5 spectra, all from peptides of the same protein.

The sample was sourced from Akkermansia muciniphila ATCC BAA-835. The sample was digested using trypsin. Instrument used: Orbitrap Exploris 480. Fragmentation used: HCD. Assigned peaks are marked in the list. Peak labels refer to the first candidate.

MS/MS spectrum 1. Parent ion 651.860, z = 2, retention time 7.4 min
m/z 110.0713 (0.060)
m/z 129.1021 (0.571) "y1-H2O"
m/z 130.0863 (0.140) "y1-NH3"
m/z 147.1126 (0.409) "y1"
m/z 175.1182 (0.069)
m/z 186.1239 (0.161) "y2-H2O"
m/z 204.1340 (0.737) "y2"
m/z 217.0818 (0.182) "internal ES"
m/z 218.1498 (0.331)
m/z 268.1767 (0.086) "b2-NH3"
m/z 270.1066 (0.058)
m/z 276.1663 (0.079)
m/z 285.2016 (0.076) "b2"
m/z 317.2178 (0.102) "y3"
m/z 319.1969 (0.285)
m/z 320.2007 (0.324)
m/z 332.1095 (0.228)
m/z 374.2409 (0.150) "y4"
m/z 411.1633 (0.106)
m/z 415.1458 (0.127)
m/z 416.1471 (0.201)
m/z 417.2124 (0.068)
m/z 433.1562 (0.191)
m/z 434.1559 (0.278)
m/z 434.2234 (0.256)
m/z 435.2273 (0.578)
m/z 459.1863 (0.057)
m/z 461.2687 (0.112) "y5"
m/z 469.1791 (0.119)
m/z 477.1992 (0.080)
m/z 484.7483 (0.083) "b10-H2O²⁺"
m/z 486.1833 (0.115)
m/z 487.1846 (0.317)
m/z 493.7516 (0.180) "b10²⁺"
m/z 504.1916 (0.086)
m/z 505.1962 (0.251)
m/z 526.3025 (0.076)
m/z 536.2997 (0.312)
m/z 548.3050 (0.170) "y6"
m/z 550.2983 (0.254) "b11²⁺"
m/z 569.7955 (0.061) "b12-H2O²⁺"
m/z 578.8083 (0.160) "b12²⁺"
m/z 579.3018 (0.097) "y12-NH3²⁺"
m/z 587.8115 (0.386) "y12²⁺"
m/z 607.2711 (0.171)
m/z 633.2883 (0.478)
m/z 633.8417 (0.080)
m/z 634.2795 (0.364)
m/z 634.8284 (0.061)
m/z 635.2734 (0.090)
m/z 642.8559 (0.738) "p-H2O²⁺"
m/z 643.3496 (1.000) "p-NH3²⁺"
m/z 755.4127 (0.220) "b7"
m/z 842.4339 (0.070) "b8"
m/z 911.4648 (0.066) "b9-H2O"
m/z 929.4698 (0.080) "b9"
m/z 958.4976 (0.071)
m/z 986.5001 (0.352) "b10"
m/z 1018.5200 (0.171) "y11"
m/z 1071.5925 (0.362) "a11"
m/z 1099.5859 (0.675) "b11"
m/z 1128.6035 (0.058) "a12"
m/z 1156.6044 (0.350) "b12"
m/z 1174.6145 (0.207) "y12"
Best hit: KRLGNGESSGLGK
Confidence in the match: 99%

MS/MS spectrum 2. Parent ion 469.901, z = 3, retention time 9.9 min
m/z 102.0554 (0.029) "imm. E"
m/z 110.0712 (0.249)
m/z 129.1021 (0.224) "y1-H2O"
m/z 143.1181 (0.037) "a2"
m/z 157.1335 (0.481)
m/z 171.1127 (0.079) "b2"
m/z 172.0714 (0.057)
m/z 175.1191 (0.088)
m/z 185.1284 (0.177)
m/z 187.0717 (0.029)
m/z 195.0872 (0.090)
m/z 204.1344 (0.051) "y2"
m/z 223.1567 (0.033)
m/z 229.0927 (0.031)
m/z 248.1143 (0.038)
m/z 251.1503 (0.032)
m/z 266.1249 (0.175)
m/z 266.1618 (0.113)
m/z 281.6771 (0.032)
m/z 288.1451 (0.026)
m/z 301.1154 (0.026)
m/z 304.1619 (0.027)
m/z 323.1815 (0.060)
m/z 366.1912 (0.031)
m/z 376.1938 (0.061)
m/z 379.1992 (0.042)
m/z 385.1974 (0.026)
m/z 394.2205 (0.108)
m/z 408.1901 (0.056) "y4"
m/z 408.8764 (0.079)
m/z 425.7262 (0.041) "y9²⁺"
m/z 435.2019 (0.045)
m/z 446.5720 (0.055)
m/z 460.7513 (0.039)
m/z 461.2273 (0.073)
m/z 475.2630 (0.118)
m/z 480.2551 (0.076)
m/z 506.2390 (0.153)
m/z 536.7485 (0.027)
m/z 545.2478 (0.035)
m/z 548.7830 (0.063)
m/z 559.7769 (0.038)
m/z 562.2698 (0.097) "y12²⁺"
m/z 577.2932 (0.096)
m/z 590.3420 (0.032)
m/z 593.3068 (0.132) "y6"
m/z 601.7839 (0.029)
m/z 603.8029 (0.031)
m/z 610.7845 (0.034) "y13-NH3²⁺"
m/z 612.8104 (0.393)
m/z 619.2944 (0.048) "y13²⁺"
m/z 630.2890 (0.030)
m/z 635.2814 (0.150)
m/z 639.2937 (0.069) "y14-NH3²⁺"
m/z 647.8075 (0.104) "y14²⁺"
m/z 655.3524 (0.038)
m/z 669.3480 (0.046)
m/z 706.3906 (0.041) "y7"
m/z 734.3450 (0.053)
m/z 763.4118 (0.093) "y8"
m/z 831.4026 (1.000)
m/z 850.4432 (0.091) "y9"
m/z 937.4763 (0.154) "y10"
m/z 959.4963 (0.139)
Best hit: LGNGESSGLGKTCGK
Confidence in the match: 99%
Further peaks fit a co-eluting peptide: ALAGHKPVEAMER, charge 3, m/z 470.25; its peaks: y1 175.1191, b2 185.1284, y2 304.1619, y3 435.2019, y4 506.2390, y5 635.2814, y6 734.3450, y7 831.4026, y8 959.4963

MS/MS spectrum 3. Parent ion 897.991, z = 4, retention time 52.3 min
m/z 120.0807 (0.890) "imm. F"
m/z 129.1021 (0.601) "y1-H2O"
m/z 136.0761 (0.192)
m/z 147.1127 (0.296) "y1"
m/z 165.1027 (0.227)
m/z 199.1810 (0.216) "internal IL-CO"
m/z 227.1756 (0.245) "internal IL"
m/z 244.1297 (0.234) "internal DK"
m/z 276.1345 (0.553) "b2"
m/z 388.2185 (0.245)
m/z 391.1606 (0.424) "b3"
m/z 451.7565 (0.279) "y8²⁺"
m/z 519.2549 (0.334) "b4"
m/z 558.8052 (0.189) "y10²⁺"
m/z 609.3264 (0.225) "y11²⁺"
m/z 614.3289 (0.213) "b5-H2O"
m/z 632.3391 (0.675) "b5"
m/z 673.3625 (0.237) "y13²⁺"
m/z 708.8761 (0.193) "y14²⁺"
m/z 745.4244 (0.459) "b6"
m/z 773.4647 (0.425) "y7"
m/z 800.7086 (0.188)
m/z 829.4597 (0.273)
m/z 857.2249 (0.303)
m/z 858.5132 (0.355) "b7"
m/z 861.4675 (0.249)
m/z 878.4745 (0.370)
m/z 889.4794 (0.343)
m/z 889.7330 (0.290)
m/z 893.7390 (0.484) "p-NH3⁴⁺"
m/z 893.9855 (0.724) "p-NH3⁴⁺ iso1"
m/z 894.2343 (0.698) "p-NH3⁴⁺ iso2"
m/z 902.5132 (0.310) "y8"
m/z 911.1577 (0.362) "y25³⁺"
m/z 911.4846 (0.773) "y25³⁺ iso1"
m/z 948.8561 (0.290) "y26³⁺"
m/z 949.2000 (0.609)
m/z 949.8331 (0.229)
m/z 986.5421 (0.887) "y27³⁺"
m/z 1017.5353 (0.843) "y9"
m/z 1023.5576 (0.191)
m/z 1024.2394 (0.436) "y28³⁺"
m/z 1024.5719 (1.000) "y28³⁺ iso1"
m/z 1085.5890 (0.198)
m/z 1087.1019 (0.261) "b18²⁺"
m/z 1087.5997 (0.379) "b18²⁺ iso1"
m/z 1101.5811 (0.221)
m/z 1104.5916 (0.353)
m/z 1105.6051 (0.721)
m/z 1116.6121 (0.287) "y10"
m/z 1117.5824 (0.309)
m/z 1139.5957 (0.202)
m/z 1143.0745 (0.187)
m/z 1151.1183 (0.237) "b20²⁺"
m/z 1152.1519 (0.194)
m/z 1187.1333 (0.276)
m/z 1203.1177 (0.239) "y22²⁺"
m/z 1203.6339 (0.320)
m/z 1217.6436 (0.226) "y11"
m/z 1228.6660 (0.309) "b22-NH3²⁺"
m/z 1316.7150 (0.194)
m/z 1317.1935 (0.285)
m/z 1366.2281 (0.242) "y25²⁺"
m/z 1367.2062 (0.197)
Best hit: FQDKILIVNLSQLERVFEAGATVDENTLRAAK
Confidence in the match: 99%

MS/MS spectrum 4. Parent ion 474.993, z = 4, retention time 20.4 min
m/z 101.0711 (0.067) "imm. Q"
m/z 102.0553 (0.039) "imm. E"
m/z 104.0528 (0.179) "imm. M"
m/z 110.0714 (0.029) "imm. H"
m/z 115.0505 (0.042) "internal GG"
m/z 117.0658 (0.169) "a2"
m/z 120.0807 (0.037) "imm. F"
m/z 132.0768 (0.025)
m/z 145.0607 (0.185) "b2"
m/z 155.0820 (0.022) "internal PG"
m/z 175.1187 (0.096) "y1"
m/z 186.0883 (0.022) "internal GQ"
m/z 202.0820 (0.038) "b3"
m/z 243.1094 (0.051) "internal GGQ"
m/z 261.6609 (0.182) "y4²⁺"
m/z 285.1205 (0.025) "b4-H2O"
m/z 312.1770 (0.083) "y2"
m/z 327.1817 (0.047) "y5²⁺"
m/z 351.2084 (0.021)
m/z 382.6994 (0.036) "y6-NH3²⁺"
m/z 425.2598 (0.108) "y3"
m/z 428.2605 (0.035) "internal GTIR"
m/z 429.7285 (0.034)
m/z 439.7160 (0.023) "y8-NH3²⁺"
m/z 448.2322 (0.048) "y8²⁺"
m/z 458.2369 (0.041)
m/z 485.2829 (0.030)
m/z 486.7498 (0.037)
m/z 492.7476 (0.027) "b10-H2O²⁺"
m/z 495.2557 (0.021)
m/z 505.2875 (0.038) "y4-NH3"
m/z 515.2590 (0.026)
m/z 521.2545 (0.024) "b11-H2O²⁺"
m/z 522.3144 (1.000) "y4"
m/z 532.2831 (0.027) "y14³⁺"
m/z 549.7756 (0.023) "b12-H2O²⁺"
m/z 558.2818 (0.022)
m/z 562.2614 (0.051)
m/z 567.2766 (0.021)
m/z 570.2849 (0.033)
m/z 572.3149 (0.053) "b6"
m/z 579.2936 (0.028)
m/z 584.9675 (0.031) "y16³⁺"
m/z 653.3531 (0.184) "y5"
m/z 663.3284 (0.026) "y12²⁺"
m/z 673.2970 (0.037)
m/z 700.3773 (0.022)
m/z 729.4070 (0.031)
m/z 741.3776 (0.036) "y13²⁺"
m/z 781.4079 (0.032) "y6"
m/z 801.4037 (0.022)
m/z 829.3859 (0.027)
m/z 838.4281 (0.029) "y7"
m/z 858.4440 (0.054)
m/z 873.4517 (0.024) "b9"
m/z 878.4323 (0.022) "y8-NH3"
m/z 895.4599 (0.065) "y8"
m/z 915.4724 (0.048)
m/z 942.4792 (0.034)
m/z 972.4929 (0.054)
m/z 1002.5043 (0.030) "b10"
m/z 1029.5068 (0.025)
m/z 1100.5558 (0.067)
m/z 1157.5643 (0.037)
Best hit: SGGTIRPGFEGGQMPLHR
Confidence in the match: 99%

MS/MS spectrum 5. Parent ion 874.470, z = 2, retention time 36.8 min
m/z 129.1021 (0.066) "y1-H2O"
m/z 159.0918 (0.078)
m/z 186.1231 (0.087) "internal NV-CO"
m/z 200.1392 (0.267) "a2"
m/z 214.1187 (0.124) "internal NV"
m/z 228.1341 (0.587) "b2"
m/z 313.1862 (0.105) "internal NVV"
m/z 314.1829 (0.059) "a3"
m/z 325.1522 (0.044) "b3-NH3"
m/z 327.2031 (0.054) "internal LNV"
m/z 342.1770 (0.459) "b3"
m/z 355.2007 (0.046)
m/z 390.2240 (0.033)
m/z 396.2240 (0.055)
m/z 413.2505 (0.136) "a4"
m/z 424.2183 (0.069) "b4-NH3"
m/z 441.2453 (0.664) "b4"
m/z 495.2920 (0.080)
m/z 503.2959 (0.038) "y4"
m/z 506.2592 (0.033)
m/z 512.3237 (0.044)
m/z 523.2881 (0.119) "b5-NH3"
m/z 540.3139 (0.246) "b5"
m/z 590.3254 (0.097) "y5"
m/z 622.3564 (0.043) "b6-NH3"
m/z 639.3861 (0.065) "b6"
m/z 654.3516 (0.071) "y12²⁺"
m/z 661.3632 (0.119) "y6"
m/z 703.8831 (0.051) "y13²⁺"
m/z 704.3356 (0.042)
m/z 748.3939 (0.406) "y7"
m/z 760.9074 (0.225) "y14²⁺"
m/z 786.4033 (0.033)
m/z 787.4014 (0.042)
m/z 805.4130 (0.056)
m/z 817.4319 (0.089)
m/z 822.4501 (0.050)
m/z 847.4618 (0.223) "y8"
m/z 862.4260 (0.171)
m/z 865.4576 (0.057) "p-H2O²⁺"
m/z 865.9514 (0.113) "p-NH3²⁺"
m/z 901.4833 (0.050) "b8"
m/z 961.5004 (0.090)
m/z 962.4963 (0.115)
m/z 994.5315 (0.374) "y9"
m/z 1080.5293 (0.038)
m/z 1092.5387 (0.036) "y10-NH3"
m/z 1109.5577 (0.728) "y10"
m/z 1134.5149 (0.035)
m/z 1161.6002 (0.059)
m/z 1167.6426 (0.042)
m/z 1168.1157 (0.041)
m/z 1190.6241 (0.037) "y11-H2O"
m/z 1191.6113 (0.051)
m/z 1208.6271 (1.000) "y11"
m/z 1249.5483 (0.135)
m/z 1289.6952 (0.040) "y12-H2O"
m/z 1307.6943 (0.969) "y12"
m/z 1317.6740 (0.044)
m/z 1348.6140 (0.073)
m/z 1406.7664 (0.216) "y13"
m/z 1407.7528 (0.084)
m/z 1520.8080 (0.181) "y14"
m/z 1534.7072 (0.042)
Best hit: NLNVVVDFVSASAREK
Confidence in the match: 99%
Further peaks fit a co-eluting peptide: TIWVDCDVLQADGGTR, charge 2, m/z 874.92; its peaks: y7 704.3356, y11 1134.5149, y12 1249.5483, y13 1348.6140

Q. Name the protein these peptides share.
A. Large ribosomal subunit protein uL15 (rplO, B2UQM8).

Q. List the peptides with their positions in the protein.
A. KRLGNGESSGLGK (18-30), LGNGESSGLGKTCGK (20-34), SGGTIRPGFEGGQMPLHR (43-60), FQDKILIVNLSQLERVFEAGATVDENTLRAAK (72-103), NLNVVVDFVSASAREK (123-138).

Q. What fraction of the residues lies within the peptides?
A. Residues covered: 83; residues in the protein: 152; coverage: 55%.